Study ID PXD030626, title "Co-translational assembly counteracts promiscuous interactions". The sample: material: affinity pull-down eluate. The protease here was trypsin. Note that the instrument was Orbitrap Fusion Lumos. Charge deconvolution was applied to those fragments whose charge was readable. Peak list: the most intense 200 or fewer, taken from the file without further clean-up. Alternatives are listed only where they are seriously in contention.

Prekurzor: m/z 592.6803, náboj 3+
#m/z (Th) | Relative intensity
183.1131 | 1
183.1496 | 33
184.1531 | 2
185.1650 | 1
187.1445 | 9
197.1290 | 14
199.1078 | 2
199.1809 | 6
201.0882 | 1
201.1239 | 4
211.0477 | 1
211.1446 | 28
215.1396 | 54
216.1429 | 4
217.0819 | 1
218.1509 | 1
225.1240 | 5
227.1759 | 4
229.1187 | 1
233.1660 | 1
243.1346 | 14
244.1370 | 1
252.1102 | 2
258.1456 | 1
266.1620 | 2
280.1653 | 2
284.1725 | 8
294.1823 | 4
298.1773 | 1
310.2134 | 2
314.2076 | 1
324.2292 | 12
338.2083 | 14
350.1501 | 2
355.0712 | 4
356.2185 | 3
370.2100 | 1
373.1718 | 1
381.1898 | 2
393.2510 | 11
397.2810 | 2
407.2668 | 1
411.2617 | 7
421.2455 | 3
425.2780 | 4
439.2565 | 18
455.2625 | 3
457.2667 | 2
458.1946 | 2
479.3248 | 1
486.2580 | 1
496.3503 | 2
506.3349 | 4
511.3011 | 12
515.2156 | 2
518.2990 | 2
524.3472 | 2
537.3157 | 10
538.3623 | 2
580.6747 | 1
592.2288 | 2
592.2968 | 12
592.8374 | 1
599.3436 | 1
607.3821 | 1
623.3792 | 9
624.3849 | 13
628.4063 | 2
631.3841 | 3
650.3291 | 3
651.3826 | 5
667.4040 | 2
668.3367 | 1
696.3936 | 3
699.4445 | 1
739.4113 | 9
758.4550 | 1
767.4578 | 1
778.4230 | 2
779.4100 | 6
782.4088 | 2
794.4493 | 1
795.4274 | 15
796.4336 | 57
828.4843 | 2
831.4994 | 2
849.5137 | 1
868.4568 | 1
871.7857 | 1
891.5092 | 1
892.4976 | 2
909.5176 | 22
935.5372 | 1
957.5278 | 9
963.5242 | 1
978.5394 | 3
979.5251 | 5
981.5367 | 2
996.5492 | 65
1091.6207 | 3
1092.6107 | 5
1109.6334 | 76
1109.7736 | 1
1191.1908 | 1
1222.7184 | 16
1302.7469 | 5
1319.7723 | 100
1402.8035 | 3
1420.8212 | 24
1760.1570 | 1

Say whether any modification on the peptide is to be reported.
No, none.

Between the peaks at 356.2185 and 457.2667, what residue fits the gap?
Measured gap 101.0482 versus residue mass 101.0477: a match to threonine (T).

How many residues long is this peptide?
It has 16 residues.

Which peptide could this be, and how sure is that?
EILTPILSLGDIINHK 0.99

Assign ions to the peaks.
- y12, 1319.7723
- y10, 1109.6334
- y9, 996.5492
- y7, 796.4336
- a2, 215.1396
- internal PI-CO, 183.1496
- internal PI, 211.1446
- y13, 1420.8212
- y8, 909.5176
- b4-H2O, 439.2565
- y11, 1222.7184
- b2, 243.1346
- b3-H2O, 338.2083
- y5, 624.3849
- internal PIL, 324.2292
- y4, 511.3011
- y6, 739.4113
- y2, 284.1725
- internal PILS, 411.2617
- internal IL-CO, 199.1809
- y7-NH3, 779.4100
- b2-H2O, 225.1240
- y9-NH3, 979.5251
- y12-H2O++, 651.3826
- y10-NH3, 1092.6107
- y12-NH3, 1302.7469
- internal ILTP, 425.2780
- internal IL, 227.1759
- internal LS, 201.1239
- a2 M+1, 216.1429
- y10-H2O, 1091.6207
- y8++, 455.2625
- y13-H2O, 1402.8035
- y9-H2O, 978.5394
- b3, 356.2185
- y2-H2O, 266.1620
- b4, 457.2667
- y8-NH3, 892.4976
- internal TP, 199.1078
- y7-H2O, 778.4230
- y3-NH3, 381.1898
- internal PILSL, 524.3472
- internal NH, 252.1102
- b6, 667.4040
- internal PI-CO M+1, 184.1531
- internal LS-H2O, 183.1131
- internal SLG, 258.1456
- y14-H2O++, 758.4550
- y14++, 767.4578
- b8-H2O, 849.5137
- b2 M+1, 244.1370
- internal SLGD, 373.1718
- internal DI, 229.1187
- y6++, 370.2100
- internal ILS, 314.2076
- y8-H2O, 891.5092

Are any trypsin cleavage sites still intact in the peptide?
The peptide contains none.

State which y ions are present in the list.
y2, y4, y5, y6, y7, y8, y9, y10, y11, y12, y13 and y14.

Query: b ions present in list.
b2, b3, b4 and b6.

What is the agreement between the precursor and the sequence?
The expected m/z is 592.6804, making the error -0.1 ppm.